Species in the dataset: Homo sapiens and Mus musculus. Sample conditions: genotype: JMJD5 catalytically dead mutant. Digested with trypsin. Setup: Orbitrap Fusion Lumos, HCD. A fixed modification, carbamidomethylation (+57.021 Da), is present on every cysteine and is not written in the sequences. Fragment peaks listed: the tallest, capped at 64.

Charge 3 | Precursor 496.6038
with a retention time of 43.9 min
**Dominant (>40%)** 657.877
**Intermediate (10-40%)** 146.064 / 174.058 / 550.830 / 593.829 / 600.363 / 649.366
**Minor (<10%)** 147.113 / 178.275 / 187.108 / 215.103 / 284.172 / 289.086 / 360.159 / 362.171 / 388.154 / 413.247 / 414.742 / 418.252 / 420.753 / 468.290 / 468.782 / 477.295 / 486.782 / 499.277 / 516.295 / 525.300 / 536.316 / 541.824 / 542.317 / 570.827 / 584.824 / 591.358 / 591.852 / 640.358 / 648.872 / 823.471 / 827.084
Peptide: [Acetyl]-MDVFLMIRRHK
Probability correct: 99%
Mods: acetylation on the N-terminus
Formula: C66H110N20O15S2
Theoretical neutral mass: 1486.7901 Da
Mass error: -0.4 ppm
Share of listed intensity explained: 80%
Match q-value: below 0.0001
Measured neutral mass: 1486.790 Da
Ion assignments: 146.064 a1, 147.113 y1, 174.058 b1, 187.108 internal DV-CO, 215.103 internal DV, 284.172 y2, 289.086 b2, 360.159 a3, 362.171 internal DVF, 388.154 b3, 420.753 y6++, 468.782 y7-NH3++, 477.295 y7++, 542.317 y8-NH3++, 550.830 y8++, 591.852 y9-NH3++, 600.363 y9++, 648.872 y10-H2O++, 649.366 y10-NH3++, 657.877 y10++, 823.471 y6-NH3